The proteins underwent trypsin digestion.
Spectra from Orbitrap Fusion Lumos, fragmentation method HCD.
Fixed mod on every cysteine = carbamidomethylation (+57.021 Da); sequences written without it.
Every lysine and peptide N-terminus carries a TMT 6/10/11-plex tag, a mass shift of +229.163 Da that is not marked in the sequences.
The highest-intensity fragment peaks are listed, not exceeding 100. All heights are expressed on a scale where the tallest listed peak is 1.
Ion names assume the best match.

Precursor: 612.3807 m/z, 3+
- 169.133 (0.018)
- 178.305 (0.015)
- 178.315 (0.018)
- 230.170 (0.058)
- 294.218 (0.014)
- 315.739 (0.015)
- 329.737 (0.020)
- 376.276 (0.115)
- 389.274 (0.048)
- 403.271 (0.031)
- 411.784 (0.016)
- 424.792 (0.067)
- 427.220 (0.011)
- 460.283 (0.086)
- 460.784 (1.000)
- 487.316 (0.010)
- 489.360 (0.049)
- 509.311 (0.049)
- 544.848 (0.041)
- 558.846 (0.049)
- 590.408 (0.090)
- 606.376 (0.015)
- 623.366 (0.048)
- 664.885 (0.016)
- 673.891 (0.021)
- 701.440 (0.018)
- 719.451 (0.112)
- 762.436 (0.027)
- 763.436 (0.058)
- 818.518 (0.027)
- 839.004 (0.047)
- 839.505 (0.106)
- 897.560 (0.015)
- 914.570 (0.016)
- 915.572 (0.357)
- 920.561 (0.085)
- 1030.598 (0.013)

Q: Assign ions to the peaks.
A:
y1 376.276
y2 489.360
y3 590.408
y4 719.451
y5 818.518
y6 915.572
y7 1030.598
b1(2+) 294.218
b2(2+) 329.737
b3(2+) 403.271
b4 920.561
b4(2+) 460.784
b5(2+) 509.311
b6(2+) 558.846
b7(2+) 623.366
b8(2+) 673.891
y4-H2O 701.440
y6-H2O 897.560
b8-H2O(2+) 664.885
p-H2O(3+) 606.376
PVET internal 427.220
intact tag 230.170

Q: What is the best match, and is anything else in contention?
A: KAFDPVETIK
Estimated probability: 99%